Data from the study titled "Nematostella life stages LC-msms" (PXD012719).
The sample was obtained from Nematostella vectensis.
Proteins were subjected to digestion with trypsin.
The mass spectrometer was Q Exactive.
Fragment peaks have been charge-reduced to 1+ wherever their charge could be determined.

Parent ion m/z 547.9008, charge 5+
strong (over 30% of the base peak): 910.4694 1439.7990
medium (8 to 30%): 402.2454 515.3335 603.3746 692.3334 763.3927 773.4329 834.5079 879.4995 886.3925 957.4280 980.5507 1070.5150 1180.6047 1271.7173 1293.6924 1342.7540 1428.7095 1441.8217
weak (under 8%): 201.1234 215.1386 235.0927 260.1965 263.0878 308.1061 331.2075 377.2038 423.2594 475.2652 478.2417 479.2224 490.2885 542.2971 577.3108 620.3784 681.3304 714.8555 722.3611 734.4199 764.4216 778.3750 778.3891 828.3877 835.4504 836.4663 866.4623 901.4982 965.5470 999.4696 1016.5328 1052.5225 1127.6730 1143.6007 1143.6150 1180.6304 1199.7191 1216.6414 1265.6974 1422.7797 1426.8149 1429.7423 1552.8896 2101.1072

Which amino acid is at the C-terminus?
Lysine, symbol K.

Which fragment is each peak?
- y(2)+, 260.1965
- y(3)+, 423.2594
- b(6)-H2O+, 681.3304
- y(6)+, 773.4329
- b(7)+, 828.3877
- y(7)+, 901.4982
- b(9)+, 1070.5150
- y(9)+, 1143.6150
- y(10)+, 1271.7173
- y(11)+, 1342.7540
- y(12)-NH3+, 1422.7797
- y(12)+, 1439.7990
- y(13)+, 1552.8896

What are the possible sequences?
LAEFHTELELLPAKELQHNVYIK
Estimated confidence: 95%
Alternatives: n/a

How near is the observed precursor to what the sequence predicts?
With a calculated m/z of 547.9012, the error comes to -0.7 ppm.